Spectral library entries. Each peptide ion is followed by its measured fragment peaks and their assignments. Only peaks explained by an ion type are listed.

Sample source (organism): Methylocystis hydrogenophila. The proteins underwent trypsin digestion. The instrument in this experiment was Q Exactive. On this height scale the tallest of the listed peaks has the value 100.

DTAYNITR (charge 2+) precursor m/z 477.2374
74.061, 19 "imm. T"
86.097, 100 "imm. L/I"
88.040, 13 "a1"
112.087, 10 "imm. R-NH3"
136.076, 63 "imm. Y"
158.093, 11 "y1-NH3"
175.119, 71 "y1"
189.087, 77 "a2"
199.071, 76 "b2-H2O"
217.082, 33 "b2"
270.108, 53 "b3-H2O"
276.167, 17 "y2"
288.119, 14 "b3"
389.252, 17 "y3"
503.293, 67 "y4"
666.358, 85 "y5"
737.394, 88 "y6"
Certainty: very strong, 99%

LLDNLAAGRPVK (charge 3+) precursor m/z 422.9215
88.040, 6 "imm. D"
129.102, 6 "y1-H2O"
130.086, 8 "y1-NH3"
147.113, 17 "y1"
157.133, 5 "internal LA-CO"
185.129, 6 "internal LA"
199.180, 90 "a2"
200.139, 14 "internal NL-CO"
201.124, 7 "internal LD-CO"
202.082, 7 "internal DN-CO"
227.175, 18 "b2"
228.134, 9 "internal NL"
229.119, 9 "internal LD"
230.077, 80 "internal DN"
285.167, 6 "internal AGR"
314.204, 5 "y6 2+"
343.161, 49 "internal LDN"
349.719, 9 "y7 2+"
356.204, 5 "internal AAGR"
406.261, 12 "y8 2+"
414.197, 8 "internal DNLA"
456.247, 7 "b4"
463.280, 12 "y9 2+"
512.284, 12 "y10-NH3 2+"
520.796, 40 "y10 2+"
556.356, 32 "y5"
569.329, 5 "b5"
577.338, 22 "y11 2+"
610.372, 5 "y6-NH3"
627.393, 80 "y6"
698.431, 100 "y7"
811.517, 17 "y8"
Certainty: very strong, 99%

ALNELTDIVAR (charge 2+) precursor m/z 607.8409
84.045, 6 "imm. E-H2O"
86.097, 100 "imm. L/I"
87.056, 10 "imm. N"
88.040, 4 "imm. D"
102.055, 6 "imm. E"
143.118, 9 "internal VA-CO"
157.134, 53 "a2"
171.113, 8 "internal VA"
175.119, 22 "y1"
185.129, 29 "b2"
185.164, 13 "internal IV-CO"
187.144, 3 "internal LT-CO"
200.139, 4 "internal LN-CO"
201.124, 5 "internal DI-CO"
213.160, 5 "internal IV"
215.139, 5 "internal LT"
216.098, 10 "internal NE-CO"
226.083, 8 "internal NE-H2O"
228.135, 7 "internal LN"
229.117, 4 "internal DI"
244.092, 26 "internal NE"
246.156, 7 "y2"
299.171, 15 "b3"
345.226, 11 "y3"
357.179, 8 "internal LNE"
428.214, 12 "b4"
458.309, 15 "y4"
573.337, 18 "y5"
674.383, 63 "y6"
787.467, 49 "y7"
916.512, 21 "y8"
1013.525, 6 "y9-NH3"
1030.552, 35 "y9"
Certainty: very strong, 99%

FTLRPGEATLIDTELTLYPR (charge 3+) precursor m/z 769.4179
175.119, 21 "y1"
187.144, 8 "internal TL-CO"
199.071, 6 "internal DT-H2O"
215.140, 9 "internal TL"
217.082, 9 "internal DT"
221.128, 7 "a2"
229.118, 6 "internal ID"
231.096, 9 "internal TE"
249.124, 6 "b2"
255.145, 13 "y2-NH3"
272.172, 48 "y2"
284.125, 5 "internal PGE"
328.114, 10 "internal DTE-H2O"
346.123, 5 "internal DTE"
355.161, 5 "internal PGEA"
418.208, 8 "y3-NH3"
435.235, 73 "y3"
459.208, 5 "internal IDTE"
478.253, 26 "b9-H2O 2+"
487.259, 23 "b9 2+"
518.309, 18 "b4"
534.795, 22 "b10-H2O 2+"
543.801, 19 "b10 2+"
548.319, 42 "y4"
600.344, 11 "b11 2+"
649.366, 97 "y5"
657.854, 6 "b12 2+"
699.373, 10 "b13-H2O 2+"
708.382, 12 "b13 2+"
744.443, 5 "y6-H2O"
762.451, 81 "y6"
763.895, 8 "b14-H2O 2+"
801.424, 15 "b7"
872.461, 20 "b8"
891.492, 39 "y7"
945.512, 6 "a9"
955.499, 39 "b9-H2O"
973.510, 59 "b9"
992.541, 44 "y8"
1058.599, 24 "a10"
1068.579, 5 "b10-H2O"
1086.594, 95 "b10"
1089.561, 24 "y9-H2O"
1107.567, 100 "y9"
1171.689, 9 "a11"
1199.679, 32 "b11"
1202.644, 10 "y10-H2O"
1220.653, 35 "y10"
1314.707, 19 "b12"
1333.737, 6 "y11"
1544.794, 9 "b14"
Certainty: very strong, 99%